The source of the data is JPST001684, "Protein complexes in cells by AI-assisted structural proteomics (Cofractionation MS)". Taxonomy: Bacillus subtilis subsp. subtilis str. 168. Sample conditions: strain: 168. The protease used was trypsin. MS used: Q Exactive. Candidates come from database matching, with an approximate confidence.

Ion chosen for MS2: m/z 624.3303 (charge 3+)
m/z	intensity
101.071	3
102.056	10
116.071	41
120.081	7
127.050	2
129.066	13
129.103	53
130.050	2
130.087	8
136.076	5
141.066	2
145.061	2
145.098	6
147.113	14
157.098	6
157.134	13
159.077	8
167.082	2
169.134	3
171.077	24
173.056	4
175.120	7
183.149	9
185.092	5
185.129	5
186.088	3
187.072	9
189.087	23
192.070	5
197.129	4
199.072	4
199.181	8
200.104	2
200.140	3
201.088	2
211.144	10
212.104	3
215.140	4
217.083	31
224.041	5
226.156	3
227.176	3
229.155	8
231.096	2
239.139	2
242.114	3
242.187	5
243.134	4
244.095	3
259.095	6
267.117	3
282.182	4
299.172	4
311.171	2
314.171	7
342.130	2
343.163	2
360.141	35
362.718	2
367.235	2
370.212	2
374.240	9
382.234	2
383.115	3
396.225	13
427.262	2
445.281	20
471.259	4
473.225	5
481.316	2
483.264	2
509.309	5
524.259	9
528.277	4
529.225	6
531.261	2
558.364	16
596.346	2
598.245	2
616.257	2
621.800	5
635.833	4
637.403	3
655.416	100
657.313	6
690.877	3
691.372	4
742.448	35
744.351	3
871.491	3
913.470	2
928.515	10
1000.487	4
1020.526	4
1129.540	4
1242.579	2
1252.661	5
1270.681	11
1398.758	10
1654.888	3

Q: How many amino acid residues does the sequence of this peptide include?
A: 18 residues long.

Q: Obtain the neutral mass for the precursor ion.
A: Mass (neutral) 1869.969 Da, computed as (m/z − 1.00728) × 3.

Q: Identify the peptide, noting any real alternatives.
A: {"TDE[Methyl]IKPSGTGESPLANIK": "90%"}

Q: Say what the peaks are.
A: 655.416: y6, 129.103: y1-H2O, 742.448: y7, 360.141: b3, 217.083: b2, 189.087: a2, 445.281: y4, 558.364: y5, 147.113: y1, 157.134: internal LA-CO, 396.225: internal PLAN, 1270.681: y13, 1398.758: y14, 102.056: Imm-E, 928.515: y9, 211.144: internal PL, 187.072: internal GE, 183.149: internal PL-CO, 374.240: y3, 159.077: internal GT, 130.087: y1-NH3, 259.095: internal DE[Methyl], 657.313: b13^2+, 157.098: internal PS-CO, 529.225: internal PSGTGE, 185.092: internal PS, 185.129: internal LA, 509.309: internal PLANI, 242.187: y2-H2O, 1252.661: y13-H2O, 473.225: b4, 1129.540: b11, 635.833: y13^2+, 1000.487: b10, 299.172: internal LAN, 691.372: y14-NH3^2+, 199.072: b2-H2O, 282.182: internal PLA, 226.156: internal KP, 1654.888: y16, 186.088: internal AN, 871.491: y8, 242.114: internal PSG, 690.877: y14-H2O^2+, 342.130: b3-H2O, 362.718: y7-H2O^2+, 167.082: internal PS-H2O, 141.066: internal GT-H2O, 231.096: internal DE[Methyl]-CO, 145.061: internal SG, 343.163: internal PSGT, 370.212: internal KPSG, 127.050: internal SG-H2O

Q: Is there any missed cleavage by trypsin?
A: Missed sites: 0.